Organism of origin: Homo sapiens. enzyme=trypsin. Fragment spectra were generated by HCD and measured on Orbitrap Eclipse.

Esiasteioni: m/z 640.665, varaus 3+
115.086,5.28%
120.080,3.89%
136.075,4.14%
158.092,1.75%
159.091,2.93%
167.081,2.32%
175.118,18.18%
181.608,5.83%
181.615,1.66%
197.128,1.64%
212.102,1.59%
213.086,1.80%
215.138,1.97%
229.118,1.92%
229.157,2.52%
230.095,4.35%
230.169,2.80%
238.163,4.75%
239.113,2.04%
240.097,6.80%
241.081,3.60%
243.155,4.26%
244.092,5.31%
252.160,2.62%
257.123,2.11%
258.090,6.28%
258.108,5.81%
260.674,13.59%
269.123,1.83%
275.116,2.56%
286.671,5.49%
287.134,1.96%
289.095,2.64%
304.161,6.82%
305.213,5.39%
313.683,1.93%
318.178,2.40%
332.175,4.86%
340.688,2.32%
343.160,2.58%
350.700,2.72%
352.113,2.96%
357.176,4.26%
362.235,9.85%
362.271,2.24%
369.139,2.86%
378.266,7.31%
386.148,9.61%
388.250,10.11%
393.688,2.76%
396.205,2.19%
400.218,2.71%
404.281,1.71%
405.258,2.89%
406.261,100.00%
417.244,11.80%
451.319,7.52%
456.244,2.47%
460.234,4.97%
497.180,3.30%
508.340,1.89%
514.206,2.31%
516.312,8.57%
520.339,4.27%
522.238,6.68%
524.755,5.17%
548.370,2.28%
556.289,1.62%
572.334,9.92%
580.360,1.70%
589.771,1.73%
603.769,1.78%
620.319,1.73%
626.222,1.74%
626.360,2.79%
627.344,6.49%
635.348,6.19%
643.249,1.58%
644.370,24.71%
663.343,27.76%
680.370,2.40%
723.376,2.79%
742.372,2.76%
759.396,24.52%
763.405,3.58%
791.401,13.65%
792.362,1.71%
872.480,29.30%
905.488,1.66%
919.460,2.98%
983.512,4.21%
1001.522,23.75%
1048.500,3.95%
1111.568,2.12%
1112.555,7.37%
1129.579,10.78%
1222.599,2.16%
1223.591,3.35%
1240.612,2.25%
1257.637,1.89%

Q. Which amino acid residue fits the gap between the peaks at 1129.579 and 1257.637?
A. The difference is 128.058, which corresponds to glutamine (Q), residue mass 128.059.

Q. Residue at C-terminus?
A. R = arginine.

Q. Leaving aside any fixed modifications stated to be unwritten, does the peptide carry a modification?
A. Yes, record a TMTpro tag on the N-terminus and carbamidomethylation on C3.

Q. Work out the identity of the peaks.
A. 406.261 is b1 | 872.480 is y7 | 663.343 is b3 | 644.370 is y5 | 759.396 is y6 | 1001.522 is y8 | 175.118 is y1 | 791.401 is b4 | 417.244 is y3 | 1129.579 is y9 | 386.148 is PC[Carbamidomethyl]Q internal | 516.312 is y4 | 1112.555 is y9-17 | 378.266 is a1 | 304.161 is y2 | 240.097 is QE-18 internal | 627.344 is y5-17 | 258.090 is PC[Carbamidomethyl] internal | 635.348 is a3 | 258.108 is QE internal | 305.213 is intact tag | 244.092 is DQ internal | 230.095 is PC[Carbamidomethyl]-28 internal | 357.176 is LDQ internal | 983.512 is y8-18 | 1048.500 is b6 | 763.405 is a4 | 919.460 is b5 | 626.360 is y5-18 | 742.372 is y6-17 | 400.218 is y3-17 | 289.095 is C[Carbamidomethyl]Q internal | 343.160 is DQV internal | 456.244 is LDQV internal | 514.206 is PC[Carbamidomethyl]QQ internal | 1240.612 is y10-17 | 1111.568 is y9-18 | 257.123 is QQ internal | 287.134 is y2-17 | 313.683 is y5-18(2+) | 229.118 is LD internal | 1257.637 is y10 | 158.092 is y1-17 | 620.319 is y10-18(2+) | 556.289 is y9-18(2+) | 643.249 is PC[Carbamidomethyl]QQE internal

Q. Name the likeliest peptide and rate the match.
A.
#1 [TMTpro]-TPC[Carbamidomethyl]QQELDQVLER [99%]

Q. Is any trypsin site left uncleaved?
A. Zero missed sites.

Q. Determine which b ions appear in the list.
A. b1, b3, b4, b5 and b6.